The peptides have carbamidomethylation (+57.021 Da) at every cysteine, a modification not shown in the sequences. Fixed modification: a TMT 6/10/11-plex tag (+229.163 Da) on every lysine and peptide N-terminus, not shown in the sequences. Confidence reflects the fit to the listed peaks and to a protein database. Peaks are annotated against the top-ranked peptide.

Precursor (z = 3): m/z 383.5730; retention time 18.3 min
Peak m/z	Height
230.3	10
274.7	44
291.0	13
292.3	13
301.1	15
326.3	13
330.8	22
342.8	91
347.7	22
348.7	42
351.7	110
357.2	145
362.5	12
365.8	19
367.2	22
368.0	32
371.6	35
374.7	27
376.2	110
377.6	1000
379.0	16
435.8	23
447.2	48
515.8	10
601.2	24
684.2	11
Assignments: {"y1 +K": 376.2, "y2 +A": 447.2, "y3^2+ +T": 274.7, "b4": 601.2, "b5-18^2+": 342.8, "parent-18^3+": 377.6}
Peptide call: LSNGTAK
Estimated probability: 80%
Measured neutral mass: 1147.697 Da

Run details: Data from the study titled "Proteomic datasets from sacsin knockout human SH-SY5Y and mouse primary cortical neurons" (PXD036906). The material is from Mus musculus. The enzyme used for digestion was trypsin. The spectra were recorded with CID fragmentation. Low-resolution MS/MS; allow 0.5 m/z on fragment masses.